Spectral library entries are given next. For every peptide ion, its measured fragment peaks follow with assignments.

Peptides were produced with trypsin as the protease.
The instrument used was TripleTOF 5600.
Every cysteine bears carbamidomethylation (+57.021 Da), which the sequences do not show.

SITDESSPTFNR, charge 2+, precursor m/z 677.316
102.058(29);
129.101(19);
147.112(24);
173.128(27) <a_2+>;
183.122(11);
199.131(11);
201.128(16);
217.082(16) <int TD>;
245.077(13) <int DE>;
258.149(19);
276.161(19);
282.218(32);
289.157(11) <y_2+>;
302.169(16) <b_3+>;
328.117(16);
377.095(13);
387.189(17);
405.200(15);
417.194(11) <b_4+>;
436.227(16) <y_3+>;
520.230(29);
577.268(24) <y_10++>;
619.294(21);
633.277(11) <b_6+>;
634.330(70) <y_5+>;
635.322(11);
659.302(13);
670.005(16);
670.215(27);
673.419(16);
673.619(29);
673.820(32);
674.016(13);
721.364(61) <y_6+>;
748.338(11);
808.389(62) <y_7+>;
878.382(13);
937.435(37) <y_8+>;
1052.474(35) <y_9+>;
1153.515(100) <y_10+>
Probability: 99%

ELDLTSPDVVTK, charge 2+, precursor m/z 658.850
120.080(10);
136.079(8);
187.110(7);
197.128(10);
201.127(11);
213.088(11) <int PD>;
215.140(43) <a_2+>;
225.123(24) <b_2-H2O+>;
248.159(10) <y_2+>;
257.004(7);
300.125(12);
312.155(14) <int PDV>;
340.154(28) <b_3-H2O+>;
347.223(11) <y_3+>;
358.162(18) <b_3+>;
399.192(12);
425.240(14);
427.257(7);
443.242(15);
445.265(11);
463.276(31);
471.251(14) <b_4+>;
482.228(9);
512.272(8) <int PDVVT>;
515.181(44);
536.271(20);
554.279(26) <b_5-H2O+>;
561.327(9) <y_5+>;
572.281(12) <b_5+>;
581.275(11);
613.155(19);
623.298(11);
640.816(8);
641.304(8) <b_6-H2O+>;
745.403(64) <y_7+>;
846.459(100) <y_8+>;
959.519(7) <y_9+>;
1056.545(7) <y_10-H2O+>;
1074.562(53) <y_10+>;
1298.665(10)
Probability: 99%

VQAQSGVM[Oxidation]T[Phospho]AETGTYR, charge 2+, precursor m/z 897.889
117.104(1);
228.133(6) <b_2+>;
299.172(4) <b_3+>;
316.199(1);
338.181(1) <y_2+>;
427.228(2) <b_4+>;
439.228(2) <y_3+>;
496.252(6) <y_4+>;
514.262(2) <b_5+>;
597.298(9) <y_5+>;
670.350(2) <b_7+>;
726.342(5) <y_6+>;
775.322(1) <y_14-H2O++>;
797.372(6) <y_7+>;
817.386(2) <b_8+>;
880.406(6) <y_8-H3PO4+>;
900.414(2) <b_9-H3PO4+>;
963.442(2);
978.400(1) <y_8+>;
1027.444(4) <y_9-H3PO4+>;
1119.554(2);
1125.429(5) <y_9+>;
1183.538(2) <y_11-H3PO4+>;
1198.482(2) <b_11+>;
1206.578(4);
1217.518(2) <y_11-CH4SO+>;
1224.482(1) <y_10+>;
1270.569(4) <y_12-H3PO4+>;
1281.522(7) <y_11+>;
1304.555(1) <y_12-CH4SO+>;
1368.552(9) <y_12+>;
1405.676(1);
1469.610(1);
1469.683(1) <y_14-H3PO4+>;
1479.590(2) <y_13-NH3+>;
1567.640(4);
1567.648(4) <y_14+>;
1696.802(7);
1776.780(4);
1794.772(100) <precursor+>
Probability: 99%

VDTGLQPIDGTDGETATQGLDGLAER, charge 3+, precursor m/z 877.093
120.082(9);
255.172(7);
304.162(15) <y_2+>;
355.159(9) <b_4-H2O+>;
375.199(20) <y_3+>;
387.191(9);
440.255(9);
486.249(16) <b_5+>;
488.282(11) <y_4+>;
499.200(9);
515.238(9);
530.273(7) <y_10++>;
545.301(29) <y_5+>;
575.210(7);
596.309(15) <b_6-H2O+>;
599.253(13);
614.313(80) <b_6+>;
660.337(27) <y_6+>;
661.319(7);
691.294(13);
773.416(16) <y_7+>;
785.336(9);
797.368(9);
824.446(18) <b_8+>;
830.432(100) <y_8+>;
859.268(9);
868.366(17);
868.431(15);
871.089(26) <precursor-H2O+++>;
939.483(11) <b_9+>;
958.505(21) <y_9+>;
959.494(11);
999.478(25) <y_20-H2O++>;
1059.534(40) <y_10+>;
1128.034(11);
1130.583(22) <y_11+>;
1186.527(11);
1232.639(7);
1998.932(9) <y_20-NH3+>;
2015.933(38) <y_20+>
Probability: 99%

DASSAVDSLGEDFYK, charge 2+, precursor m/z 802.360
147.111(11) <y_1+>;
187.072(11) <b_2+>;
258.112(11);
274.106(11) <b_3+>;
310.181(11) <y_2+>;
339.174(11);
343.124(25) <b_4-H2O+>;
414.156(37) <b_5-H2O+>;
418.242(11);
424.178(22);
430.235(14);
432.168(43) <b_5+>;
457.242(20) <y_3+>;
460.200(11);
472.166(34);
569.127(22);
570.142(59);
572.268(17) <y_4+>;
573.283(11);
614.270(14);
651.324(11);
691.317(11);
709.385(12);
733.313(11) <b_8+>;
753.399(31);
758.333(60) <y_6+>;
759.314(14);
784.329(37);
871.418(17) <y_7+>;
874.434(42);
958.455(50) <y_8+>;
988.515(17);
1032.454(11) <b_11+>;
1059.556(11);
1073.476(100) <y_9+>;
1074.448(25);
1172.535(69) <y_10+>;
1173.558(31);
1243.578(20) <y_11+>;
1331.625(14)
Probability: 99%